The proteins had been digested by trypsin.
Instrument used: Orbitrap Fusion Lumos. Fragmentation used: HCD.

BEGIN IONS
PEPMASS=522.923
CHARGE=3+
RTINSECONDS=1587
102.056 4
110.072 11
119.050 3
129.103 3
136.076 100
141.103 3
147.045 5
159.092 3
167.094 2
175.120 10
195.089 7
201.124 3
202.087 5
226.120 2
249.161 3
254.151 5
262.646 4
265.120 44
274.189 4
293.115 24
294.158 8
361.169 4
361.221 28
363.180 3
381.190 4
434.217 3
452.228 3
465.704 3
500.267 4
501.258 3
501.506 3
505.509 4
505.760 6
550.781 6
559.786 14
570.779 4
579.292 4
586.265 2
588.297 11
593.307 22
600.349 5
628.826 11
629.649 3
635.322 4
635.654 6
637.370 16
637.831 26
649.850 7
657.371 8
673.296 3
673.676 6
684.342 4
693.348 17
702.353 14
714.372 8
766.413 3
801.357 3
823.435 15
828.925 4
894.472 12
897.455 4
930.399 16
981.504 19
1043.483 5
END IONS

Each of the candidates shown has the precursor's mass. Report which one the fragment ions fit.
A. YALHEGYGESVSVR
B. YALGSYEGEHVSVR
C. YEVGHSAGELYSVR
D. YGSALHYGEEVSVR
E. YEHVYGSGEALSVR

C
For the b and y ions, the match counts are 4 for A, 4 for B, 20 for C, 4 for D and 7 for E.

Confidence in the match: 0.99
Annotation: 136.076 -> immonium Y | 265.120 -> a2 | 361.221 -> y3 | 637.831 -> y12++ | 293.115 -> b2 | 981.504 -> y9 | 693.348 -> y13-H2O++ | 637.370 -> y5 | 930.399 -> b9 | 823.435 -> y7 | 559.786 -> y10++ | 702.353 -> y13++ | 894.472 -> y8 | 110.072 -> immonium H | 588.297 -> y11++ | 628.826 -> y12-H2O++ | 175.120 -> y1 | 294.158 -> int. VGH | 195.089 -> int. GH | 550.781 -> y10-H2O++ | 1043.483 -> b10 | 579.292 -> y11-H2O++ | 262.646 -> y4++ | 274.189 -> y2 | 381.190 -> int. VGHS | 102.056 -> immonium E | 766.413 -> y6 | 801.357 -> b8 | 465.704 -> b9++ | 673.296 -> b6 | 586.265 -> b5 | 167.094 -> int. GH-CO